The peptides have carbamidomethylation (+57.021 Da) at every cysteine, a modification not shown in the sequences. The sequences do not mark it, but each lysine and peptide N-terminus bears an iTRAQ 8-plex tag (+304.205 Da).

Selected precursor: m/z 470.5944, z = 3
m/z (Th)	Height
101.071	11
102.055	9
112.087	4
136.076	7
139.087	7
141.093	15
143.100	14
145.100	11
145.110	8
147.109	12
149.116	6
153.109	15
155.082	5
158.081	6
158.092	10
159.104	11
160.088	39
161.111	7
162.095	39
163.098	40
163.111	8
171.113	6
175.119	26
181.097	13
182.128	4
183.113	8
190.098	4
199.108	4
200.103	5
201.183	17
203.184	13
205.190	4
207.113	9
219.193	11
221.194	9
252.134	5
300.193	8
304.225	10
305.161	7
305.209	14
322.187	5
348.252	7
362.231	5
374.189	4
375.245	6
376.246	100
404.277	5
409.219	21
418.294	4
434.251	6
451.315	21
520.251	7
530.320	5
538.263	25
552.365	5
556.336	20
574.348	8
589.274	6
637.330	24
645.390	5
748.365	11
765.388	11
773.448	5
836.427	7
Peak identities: 175.119 [y1] | 322.187 [y2] | 409.219 [y3] | 538.263 [y4] | 637.330 [y5] | 765.388 [y6] | 836.427 [y7] | 376.246 [b1] | 574.348 [b3] | 645.390 [b4] | 773.448 [b5] | 158.092 [y1-NH3] | 305.161 [y2-NH3] | 520.251 [y4-H2O] | 748.365 [y6-NH3] | 374.189 [y6-H2O++] | 556.336 [b3-H2O] | 348.252 [a1] | 101.071 [Q immonium] | 102.055 [E immonium] | 112.087 [R-NH3 immonium]
Shortlist: {"APTAQVESFR": "99%"}
PTMs: only the fixed ones
Backbone bonds with an ion: 8 of 9
Precursor neutral mass: 1408.761 Da

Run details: Derived from Homo sapiens. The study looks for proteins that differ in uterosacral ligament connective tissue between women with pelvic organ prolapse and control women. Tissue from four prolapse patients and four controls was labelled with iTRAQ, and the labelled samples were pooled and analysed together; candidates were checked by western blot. Tissue ground in liquid nitrogen, extracted in SDS/DTT/Tris buffer at 95 °C with sonication, tryptic digestion, iTRAQ labelling, LC-MS/MS on a Q Exactive. Conditions of this sample: material: uterosacral ligament connective tissue. The proteins had been digested by trypsin. Instrument of acquisition: Q Exactive.